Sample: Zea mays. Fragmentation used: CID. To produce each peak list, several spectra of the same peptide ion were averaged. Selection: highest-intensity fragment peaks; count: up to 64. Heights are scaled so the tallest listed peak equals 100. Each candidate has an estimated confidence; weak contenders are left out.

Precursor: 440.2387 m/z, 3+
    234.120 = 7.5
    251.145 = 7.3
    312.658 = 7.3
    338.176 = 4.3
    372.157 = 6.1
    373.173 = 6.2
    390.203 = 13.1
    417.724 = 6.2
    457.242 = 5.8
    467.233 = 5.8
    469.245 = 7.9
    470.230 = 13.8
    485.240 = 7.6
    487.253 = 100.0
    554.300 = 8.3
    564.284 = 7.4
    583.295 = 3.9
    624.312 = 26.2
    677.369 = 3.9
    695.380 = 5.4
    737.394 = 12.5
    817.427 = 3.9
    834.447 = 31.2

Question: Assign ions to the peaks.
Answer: 390.203 -> y3, 487.253 -> y4, 624.312 -> y5, 312.658 -> y5++, 737.394 -> y6, 834.447 -> y7, 417.724 -> y7++, 251.145 -> b2, 338.176 -> b3, 485.240 -> b4, 695.380 -> b6, 373.173 -> y3-NH3, 469.245 -> y4-H2O, 470.230 -> y4-NH3, 817.427 -> y7-NH3, 467.233 -> b4-H2O, 234.120 -> b4-H2O++, 564.284 -> b5-H2O, 677.369 -> b6-H2O, 457.242 -> a4, 372.157 -> HSF internal

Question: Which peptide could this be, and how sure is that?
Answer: LHSFPLHPSQR 0.99